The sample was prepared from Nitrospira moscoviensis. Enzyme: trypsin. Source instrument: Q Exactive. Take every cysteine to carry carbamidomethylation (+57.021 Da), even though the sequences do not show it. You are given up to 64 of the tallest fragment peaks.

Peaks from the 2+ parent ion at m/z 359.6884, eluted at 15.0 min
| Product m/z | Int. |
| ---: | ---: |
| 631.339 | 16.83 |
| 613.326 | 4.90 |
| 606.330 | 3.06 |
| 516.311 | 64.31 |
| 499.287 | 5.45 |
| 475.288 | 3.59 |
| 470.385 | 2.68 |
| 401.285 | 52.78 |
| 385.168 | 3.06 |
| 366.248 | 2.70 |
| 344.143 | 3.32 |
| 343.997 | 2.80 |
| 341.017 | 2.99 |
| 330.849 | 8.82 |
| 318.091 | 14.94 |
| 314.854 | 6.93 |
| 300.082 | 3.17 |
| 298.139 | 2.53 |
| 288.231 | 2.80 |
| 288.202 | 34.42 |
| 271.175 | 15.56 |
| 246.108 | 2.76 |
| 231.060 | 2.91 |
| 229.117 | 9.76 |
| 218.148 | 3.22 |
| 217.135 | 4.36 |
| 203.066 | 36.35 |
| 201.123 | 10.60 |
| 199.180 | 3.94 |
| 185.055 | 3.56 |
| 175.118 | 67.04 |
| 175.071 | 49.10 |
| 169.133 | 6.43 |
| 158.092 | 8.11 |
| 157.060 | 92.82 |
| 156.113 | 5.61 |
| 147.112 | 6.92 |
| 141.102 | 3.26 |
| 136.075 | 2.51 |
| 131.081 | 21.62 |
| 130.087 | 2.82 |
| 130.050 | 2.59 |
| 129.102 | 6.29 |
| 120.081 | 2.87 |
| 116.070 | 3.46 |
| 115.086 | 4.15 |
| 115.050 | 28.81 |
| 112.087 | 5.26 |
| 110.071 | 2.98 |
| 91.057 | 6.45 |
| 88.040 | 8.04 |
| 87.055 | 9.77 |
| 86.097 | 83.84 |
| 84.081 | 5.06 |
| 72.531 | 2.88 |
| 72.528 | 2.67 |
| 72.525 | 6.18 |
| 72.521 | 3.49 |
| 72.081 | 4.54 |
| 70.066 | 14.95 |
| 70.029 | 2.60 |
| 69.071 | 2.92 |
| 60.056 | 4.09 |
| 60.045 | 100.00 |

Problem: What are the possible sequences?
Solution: SDLNAAK, 98%

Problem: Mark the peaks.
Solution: 60.045 a1, 86.097 L/I immonium, 516.311 y5, 175.071 a2, 203.066 b2, 631.339 y6, 271.175 y3-H2O, 201.123 y2-NH3, 87.055 N immonium, 229.117 int. DL, 88.040 D immonium, 147.112 y1, 129.102 y1-H2O, 499.287 y5-NH3, 84.081 K-NH3 immonium, 613.326 y6-H2O, 185.055 b2-H2O, 218.148 y2, 130.087 y1-NH3, 298.139 b3-H2O

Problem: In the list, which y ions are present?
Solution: y1, y2, y5 and y6.

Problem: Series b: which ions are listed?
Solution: b2.